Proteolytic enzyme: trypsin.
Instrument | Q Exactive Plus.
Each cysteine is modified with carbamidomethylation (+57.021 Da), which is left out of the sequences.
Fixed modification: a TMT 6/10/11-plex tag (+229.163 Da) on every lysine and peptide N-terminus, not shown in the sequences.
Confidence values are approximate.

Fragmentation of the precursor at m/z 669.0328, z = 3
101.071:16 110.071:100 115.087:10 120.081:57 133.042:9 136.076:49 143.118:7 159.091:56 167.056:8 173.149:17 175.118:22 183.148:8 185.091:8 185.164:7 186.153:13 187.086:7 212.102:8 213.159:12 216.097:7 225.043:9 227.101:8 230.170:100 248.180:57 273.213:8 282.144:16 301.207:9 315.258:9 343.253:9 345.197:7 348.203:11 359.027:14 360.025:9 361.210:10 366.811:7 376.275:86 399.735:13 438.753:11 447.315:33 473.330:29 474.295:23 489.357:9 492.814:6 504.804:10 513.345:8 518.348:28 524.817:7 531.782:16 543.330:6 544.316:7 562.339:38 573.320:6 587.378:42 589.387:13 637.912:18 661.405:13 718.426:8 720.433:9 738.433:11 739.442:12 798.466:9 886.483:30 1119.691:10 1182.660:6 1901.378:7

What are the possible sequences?
#1 MLLPSDWSQEAAAK - 99%

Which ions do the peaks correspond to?
immonium Q at 101.071; immonium W at 159.091; intact tag at 230.170; b1+ at 361.210; y1+ at 376.275; y2+ at 447.315; b2+ at 474.295; y3+ at 518.348; b3+ at 587.378; y4+ at 589.387; y5+ at 718.426; b6+ at 886.483

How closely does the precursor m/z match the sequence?
The m/z calculates to 669.0325, so the error is +0.5 ppm.

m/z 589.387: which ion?
m/z 589.387 is due to y4+, that is, the last 4 residues (AAAK), charge 1+.

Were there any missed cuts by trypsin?
None.

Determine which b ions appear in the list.
b1, b2, b3 and b6.